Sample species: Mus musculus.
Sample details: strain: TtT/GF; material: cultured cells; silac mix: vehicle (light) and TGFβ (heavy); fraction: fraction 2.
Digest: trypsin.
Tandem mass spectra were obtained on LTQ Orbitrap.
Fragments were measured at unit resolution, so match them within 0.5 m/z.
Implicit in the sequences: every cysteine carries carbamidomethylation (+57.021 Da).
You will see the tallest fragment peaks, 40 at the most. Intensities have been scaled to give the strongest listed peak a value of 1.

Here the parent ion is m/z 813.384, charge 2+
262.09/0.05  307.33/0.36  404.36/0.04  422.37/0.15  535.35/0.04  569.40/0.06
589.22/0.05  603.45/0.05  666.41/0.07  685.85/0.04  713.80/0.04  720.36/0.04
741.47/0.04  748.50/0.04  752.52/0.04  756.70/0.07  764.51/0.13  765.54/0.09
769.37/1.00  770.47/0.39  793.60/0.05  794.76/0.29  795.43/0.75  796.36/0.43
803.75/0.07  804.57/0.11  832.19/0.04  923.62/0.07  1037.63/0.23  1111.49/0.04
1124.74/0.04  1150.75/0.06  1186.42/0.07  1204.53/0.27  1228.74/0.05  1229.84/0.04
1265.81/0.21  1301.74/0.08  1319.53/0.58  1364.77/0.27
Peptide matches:
#1 TCVDINECVLDPGK(+6.02): very high
Modifications: a heavy SILAC label on K14 | Theoretical neutral mass: 1624.7532 Da | Bonds covered: 8 of 13 | Source protein: Fibrillin-1 (Fbn1, Q61554) | Protein positions: 1972-1985 | Taxon: Mus musculus | Precursor neutral mass: 1624.753 Da
Peak annotations:
mz,ion
262.09,b2
307.33,y3
404.36,y4-H2O
422.37,y4
535.35,y5
804.57,parent-H2O++
923.62,y8
1037.63,y9
1150.75,y10
1204.53,b10
1265.81,y11
1301.74,b11-H2O
1319.53,b11
1364.77,y12